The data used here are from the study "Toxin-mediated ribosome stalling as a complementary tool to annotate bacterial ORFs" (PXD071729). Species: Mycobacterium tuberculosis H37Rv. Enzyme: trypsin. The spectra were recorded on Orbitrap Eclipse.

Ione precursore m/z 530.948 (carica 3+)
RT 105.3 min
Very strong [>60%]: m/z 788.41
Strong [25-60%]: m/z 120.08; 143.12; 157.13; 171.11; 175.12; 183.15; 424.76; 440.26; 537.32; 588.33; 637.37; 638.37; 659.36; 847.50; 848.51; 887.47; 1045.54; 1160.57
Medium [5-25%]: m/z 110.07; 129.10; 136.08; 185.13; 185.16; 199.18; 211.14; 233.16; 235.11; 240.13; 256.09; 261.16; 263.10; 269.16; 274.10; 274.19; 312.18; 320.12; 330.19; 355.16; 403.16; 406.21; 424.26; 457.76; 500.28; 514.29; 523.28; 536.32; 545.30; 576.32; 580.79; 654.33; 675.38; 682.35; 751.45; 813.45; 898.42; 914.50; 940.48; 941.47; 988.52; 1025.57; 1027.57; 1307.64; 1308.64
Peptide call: VAIFDGTVEAYLHR
Posterior probability: 0.99
Mods: none | Calculated mass: 1589.8202 Da | Backbone bonds with an ion: 11 of 13 | Residues whose order the peaks leave open: V1-A2, Y11-L12
Peaks accounted for: y6 788.41; y5 659.36; imm(F) 120.08; y7 887.47; y10 1160.57; y1 175.12; a2 143.12; y9 1045.54; y4 588.33; b2 171.11; internal-AI-CO 157.13; internal-IF-CO 233.16; y2 312.18; y11++ 654.33; internal-FD 263.10; y8 988.52; y10++ 580.79; y9++ 523.28; y11 13C 1308.64; imm(Y) 136.08; internal-DGT 274.10; y11 1307.64; imm(H) 110.07; internal-AI 185.13; internal-IF 261.16; internal-AY 235.11; internal-DGT-H2O 256.09; internal-FDG 320.12